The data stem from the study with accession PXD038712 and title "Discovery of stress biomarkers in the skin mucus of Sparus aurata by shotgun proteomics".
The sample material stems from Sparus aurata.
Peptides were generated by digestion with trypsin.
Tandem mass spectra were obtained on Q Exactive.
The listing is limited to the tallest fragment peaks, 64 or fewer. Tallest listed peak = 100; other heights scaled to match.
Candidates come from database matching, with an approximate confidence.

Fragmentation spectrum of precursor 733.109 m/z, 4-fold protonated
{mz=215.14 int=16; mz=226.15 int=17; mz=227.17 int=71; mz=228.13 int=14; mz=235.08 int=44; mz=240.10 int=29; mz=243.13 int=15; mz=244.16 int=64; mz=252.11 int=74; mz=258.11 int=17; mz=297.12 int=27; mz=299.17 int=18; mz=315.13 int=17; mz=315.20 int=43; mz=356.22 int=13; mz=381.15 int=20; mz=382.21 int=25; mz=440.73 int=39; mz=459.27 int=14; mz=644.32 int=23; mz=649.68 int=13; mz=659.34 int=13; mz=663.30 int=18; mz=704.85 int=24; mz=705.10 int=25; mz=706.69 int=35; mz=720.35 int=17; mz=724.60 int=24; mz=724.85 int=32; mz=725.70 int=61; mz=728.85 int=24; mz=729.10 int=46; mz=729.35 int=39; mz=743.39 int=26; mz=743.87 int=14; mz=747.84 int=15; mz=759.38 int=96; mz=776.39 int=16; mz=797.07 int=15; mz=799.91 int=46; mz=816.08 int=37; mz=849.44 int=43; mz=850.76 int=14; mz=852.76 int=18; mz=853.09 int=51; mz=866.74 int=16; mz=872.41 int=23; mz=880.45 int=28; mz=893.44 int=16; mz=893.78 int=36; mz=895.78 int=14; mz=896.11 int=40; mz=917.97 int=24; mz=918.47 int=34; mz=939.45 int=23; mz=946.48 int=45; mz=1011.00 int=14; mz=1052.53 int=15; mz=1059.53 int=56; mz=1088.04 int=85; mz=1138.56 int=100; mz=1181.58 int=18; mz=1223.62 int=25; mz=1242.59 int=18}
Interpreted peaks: 244.16 is y2, 315.20 is y3, 644.32 is y6, 743.39 is y7, 880.45 is y8, 440.73 is y8^2+, 649.68 is y18^3+, 893.44 is y24^3+, 252.11 is b2, 381.15 is b3, 747.84 is b12^2+, 872.41 is b23^3+, 226.15 is y2-H2O, 235.08 is b2-NH3, 728.85 is prec-NH3^4+, 729.10 is prec-NH3^4+ iso1, 729.35 is prec-NH3^4+ iso2, 893.78 is y24^3+ iso1
Peptide call: NHENEVMELRNQIAQSGVHVDVDAPK
Estimated confidence: fairly high, 90%
Modified residues: none
Intensity explained: 30%
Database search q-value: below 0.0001
Organism: Sparus aurata
Observed mass: 2928.407 Da
Likely also present: ILEQGITGPEGHVLSRPEEVEAEAVNR (4+, m/z 733.13): 227.17 is b2, 356.22 is b3, 459.27 is y4, 659.34 is y6, 1242.59 is y11